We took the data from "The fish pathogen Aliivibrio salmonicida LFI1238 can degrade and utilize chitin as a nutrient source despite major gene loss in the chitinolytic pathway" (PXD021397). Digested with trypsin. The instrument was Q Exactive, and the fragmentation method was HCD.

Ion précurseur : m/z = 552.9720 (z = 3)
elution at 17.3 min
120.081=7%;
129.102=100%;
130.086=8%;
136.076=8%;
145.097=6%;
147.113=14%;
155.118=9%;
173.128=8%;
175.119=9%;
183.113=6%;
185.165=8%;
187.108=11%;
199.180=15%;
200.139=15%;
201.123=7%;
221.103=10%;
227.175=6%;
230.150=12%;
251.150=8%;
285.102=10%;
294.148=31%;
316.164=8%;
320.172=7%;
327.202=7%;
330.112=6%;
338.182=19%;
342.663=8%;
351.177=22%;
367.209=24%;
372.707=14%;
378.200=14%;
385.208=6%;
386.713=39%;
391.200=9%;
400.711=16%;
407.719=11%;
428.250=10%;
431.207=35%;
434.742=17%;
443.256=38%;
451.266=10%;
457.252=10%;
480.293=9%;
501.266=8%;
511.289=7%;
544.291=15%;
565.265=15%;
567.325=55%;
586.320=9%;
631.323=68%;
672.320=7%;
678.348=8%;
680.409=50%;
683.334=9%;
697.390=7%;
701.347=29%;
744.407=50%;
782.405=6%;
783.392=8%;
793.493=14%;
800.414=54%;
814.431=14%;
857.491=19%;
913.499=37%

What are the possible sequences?
KAKEEDVLLSLHM(ox)K
Probability: 99%

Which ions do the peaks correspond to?
129.10 = y1-H2O | 631.32 = y5 | 567.33 = y5-CH4SO | 800.41 = b7 | 744.41 = y6 | 680.41 = y6-CH4SO | 913.50 = b8 | 431.21 = y3 | 294.15 = y2 | 701.35 = b6 | 367.21 = y3-CH4SO | 351.18 = b6 2+ | 338.18 = int. SLH | 857.49 = y7 | 400.71 = b7 2+ | 199.18 = int. LL-CO | 200.14 = b2 | 544.29 = y4 | 147.11 = y1 | 793.49 = y7-CH4SO | 372.71 = y6 2+ | 230.15 = y2-CH4SO | 457.25 = b8 2+ | 285.10 = int. HM(ox) | 451.27 = int. LSLH | 480.29 = y4-CH4SO | 586.32 = b5 | 683.33 = b6-H2O | 130.09 = y1-NH3 | 173.13 = int. LS-CO | 316.16 = y5 2+ | 783.39 = b7-NH3 | 342.66 = b6-NH3 2+ | 251.15 = int. LH | 201.12 = int. LS | 320.17 = int. SLH-H2O | 227.18 = int. LL | 782.41 = b7-H2O | 183.11 = b2-NH3